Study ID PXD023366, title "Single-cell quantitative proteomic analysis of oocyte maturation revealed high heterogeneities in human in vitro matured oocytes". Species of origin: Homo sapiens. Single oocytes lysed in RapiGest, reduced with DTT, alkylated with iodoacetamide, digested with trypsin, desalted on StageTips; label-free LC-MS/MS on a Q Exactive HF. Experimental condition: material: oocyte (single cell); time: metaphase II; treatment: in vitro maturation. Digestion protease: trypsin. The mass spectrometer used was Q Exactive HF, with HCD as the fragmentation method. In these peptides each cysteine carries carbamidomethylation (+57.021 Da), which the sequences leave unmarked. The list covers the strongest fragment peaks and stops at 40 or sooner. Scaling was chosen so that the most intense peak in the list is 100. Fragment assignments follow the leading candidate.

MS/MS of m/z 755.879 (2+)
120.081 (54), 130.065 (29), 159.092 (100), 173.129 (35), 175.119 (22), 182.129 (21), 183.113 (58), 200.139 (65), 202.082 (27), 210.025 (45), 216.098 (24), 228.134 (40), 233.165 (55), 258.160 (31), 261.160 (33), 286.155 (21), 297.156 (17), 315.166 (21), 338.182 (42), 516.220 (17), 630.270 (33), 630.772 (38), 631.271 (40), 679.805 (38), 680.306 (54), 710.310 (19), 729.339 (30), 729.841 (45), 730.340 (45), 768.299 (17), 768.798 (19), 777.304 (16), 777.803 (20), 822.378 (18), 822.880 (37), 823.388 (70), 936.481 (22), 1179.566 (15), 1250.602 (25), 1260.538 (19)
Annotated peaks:
m/z 175.119: y1
m/z 338.182: y2
m/z 710.310: y5
m/z 823.388: y6
m/z 936.481: y7
m/z 1179.566: y9
m/z 1250.602: y10
m/z 261.160: b2
m/z 233.165: a2
m/z 120.081: imm F
Plausible peptides:
#1 FLANEILQEDYR - 99%
PTMs: none
Formula: C68H103N17O22
Theoretical neutral mass: 1509.7464 Da
Explained intensity: 26%
Bond coverage: 7 of 11
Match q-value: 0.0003
Taxon: Homo sapiens
Measured neutral mass: 1509.743 Da